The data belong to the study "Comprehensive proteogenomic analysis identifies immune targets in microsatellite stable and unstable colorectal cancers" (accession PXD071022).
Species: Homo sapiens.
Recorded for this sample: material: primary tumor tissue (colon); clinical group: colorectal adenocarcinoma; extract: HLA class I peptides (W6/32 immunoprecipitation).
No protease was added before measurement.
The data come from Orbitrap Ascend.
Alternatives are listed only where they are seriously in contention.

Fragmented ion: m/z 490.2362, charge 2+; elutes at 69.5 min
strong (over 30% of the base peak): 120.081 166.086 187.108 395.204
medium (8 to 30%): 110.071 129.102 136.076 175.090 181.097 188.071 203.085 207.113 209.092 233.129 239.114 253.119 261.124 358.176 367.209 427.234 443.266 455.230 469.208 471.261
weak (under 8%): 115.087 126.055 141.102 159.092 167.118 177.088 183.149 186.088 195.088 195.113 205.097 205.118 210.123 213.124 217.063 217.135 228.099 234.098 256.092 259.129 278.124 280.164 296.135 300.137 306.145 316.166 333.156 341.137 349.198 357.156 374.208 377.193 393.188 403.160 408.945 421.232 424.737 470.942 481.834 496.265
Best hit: HTGVFGQSF [very likely, 95%]
Modified residues: none
Theoretical neutral mass: 978.4559 Da
Mass error: +2.0 ppm
Share of listed intensity explained: 35%
Cleavages seen: 5 of 8
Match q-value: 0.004
Protein: Macrosialin (CD68, P34810)
Protein positions: 304-312
Precursor neutral mass: 978.458 Da
Order not fixed by the main ion series: H1-T2, F5-Q7
Identified fragments:
110.071	immonium H
120.081	immonium F
166.086	y1
239.114	b2
253.119	y2
278.124	b3-H2O
296.135	b3
333.156	int(FGQ)
367.209	a4
377.193	b4-H2O
395.204	b4